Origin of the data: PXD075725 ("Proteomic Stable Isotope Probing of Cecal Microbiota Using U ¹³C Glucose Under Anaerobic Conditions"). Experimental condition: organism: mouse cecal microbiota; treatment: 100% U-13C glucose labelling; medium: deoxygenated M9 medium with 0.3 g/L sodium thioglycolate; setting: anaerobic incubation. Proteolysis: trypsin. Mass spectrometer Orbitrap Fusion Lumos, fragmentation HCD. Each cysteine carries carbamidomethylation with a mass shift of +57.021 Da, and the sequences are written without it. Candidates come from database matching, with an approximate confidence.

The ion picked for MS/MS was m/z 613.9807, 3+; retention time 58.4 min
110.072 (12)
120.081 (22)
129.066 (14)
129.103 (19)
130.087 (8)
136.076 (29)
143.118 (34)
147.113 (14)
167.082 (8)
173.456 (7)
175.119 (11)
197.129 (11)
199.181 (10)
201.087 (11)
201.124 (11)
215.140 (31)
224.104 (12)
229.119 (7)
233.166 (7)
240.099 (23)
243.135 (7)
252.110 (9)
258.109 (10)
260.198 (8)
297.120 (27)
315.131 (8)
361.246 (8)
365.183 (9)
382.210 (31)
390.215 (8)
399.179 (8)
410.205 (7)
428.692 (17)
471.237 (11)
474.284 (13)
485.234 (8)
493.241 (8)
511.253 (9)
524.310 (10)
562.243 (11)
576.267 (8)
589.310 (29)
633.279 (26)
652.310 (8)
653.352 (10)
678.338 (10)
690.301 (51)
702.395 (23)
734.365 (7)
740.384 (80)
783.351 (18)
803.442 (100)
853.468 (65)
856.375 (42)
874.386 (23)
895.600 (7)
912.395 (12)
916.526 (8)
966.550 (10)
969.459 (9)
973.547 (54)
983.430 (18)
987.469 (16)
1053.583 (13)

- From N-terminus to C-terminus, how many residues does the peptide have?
  It contains 16 residues.

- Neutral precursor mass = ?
  M = (m/z − 1.00728) × 3 = 1838.920 Da.

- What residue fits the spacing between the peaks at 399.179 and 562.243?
  The gap equals 163.064 and corresponds to tyrosine (Y), which has a residue mass of 163.063.

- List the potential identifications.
  1. HNFYAGPSILSEYTIK (near certain, 99%)

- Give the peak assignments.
  - 110.072: Imm-H
- 120.081: Imm-F
- 129.066: internal AG
- 129.103: y1-18
- 130.087: y1-17
- 136.076: Imm-Y
- 147.113: y1
- 197.129: internal TI-18
- 201.124: internal SI
- 215.140: internal TI
- 252.110: b2
- 260.198: y2
- 361.246: y3
- 399.179: b3
- 428.692: b8-18^2+
- 485.234: b9-18^2+
- 524.310: y4
- 562.243: b4
- 633.279: b5
- 653.352: y5
- 690.301: b6
- 740.384: y6
- 853.468: y7
- 856.375: b8-18
- 874.386: b8
- 966.550: y8
- 969.459: b9-18
- 987.469: b9
- 1053.583: y9
Likely interfering peptide: ELAEMDFGWK, charge 2, m/z 613.28; its peaks: b2 243.135, y3 390.215, y5 652.310, y6 783.351, y7 912.395, y8 983.430